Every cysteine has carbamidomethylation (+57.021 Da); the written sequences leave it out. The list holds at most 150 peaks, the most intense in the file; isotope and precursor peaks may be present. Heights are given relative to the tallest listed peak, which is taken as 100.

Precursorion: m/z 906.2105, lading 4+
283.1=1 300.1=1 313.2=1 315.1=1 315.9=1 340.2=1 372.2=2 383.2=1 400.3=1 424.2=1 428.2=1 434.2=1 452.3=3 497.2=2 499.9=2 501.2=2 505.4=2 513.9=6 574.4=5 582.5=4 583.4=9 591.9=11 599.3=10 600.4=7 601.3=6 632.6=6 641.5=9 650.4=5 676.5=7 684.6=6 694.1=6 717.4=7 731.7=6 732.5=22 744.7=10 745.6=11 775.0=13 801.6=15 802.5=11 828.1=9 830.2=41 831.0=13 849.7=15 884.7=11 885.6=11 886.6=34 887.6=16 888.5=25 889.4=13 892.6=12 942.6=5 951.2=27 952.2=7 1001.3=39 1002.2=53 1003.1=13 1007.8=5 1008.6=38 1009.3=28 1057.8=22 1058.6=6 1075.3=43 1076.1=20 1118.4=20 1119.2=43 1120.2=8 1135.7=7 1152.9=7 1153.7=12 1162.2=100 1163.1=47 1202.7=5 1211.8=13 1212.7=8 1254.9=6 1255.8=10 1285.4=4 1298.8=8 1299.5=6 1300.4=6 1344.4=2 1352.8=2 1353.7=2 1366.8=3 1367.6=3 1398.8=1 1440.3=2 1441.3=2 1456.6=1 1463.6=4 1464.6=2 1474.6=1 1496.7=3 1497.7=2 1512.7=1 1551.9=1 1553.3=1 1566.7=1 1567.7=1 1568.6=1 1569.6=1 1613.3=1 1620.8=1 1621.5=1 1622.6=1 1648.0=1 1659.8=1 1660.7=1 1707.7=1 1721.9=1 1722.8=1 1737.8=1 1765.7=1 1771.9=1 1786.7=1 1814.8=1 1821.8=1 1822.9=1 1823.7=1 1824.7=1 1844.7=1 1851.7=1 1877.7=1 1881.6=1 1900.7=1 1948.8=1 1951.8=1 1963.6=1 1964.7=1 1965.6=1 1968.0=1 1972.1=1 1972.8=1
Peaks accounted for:
452.3 → b4
501.2 → y4
513.9 → b9 2+
599.3 → b5
641.5 → b12-H2O 2+
650.4 → b12 2+
676.5 → y11 2+
694.1 → b13 2+
717.4 → y18 3+
801.6 → y13 2+
830.2 → y14 2+
886.6 → y15 2+
951.2 → y16 2+
1001.3 → y17 2+
1008.6 → y27 3+
1057.8 → y28 3+
1075.3 → y18 2+
1118.4 → y19 2+
1162.2 → y20 2+
1202.7 → y21-H2O 2+
1211.8 → y21 2+
1285.4 → b24 2+
1298.8 → y23 2+
1299.5 → b12
1366.8 → b25 2+
1463.6 → y26 2+
1496.7 → b27 2+
Candidate sequences:
1. LNSHFPSNESSVSSFTEIGIHLNAYFLETSK(+4)R(+6) | confident, 99%
Modified residues: a SILAC label on K31 and a heavy SILAC label on R32
Chemical formula: C155[13C]6H239[2H]4N43O52
Precursor mass error: -0.4 ppm
Share of listed intensity explained: 45%
Cleavages seen: 18 of 31
From protein: Interferon-induced GTP-binding protein Mx2 (MX2, P20592)
Organism: Homo sapiens
Order taken from the database: L1-H4, S7-E9, I20-H21, L22-A24, F26-L27, T29-R32

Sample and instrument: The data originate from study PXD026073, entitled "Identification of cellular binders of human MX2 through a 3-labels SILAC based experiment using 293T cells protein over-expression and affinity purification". The sample was prepared from Homo sapiens. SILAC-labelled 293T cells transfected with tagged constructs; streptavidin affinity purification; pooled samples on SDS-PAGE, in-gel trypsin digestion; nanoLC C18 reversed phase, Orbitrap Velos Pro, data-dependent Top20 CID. Sample conditions: strain: 293T; material: cell lysate; extract: streptavidin affinity purification. Digestion of the proteins employed trypsin. MS/MS acquired on LTQ Orbitrap Velos. Fragment tolerance: 0.5 m/z.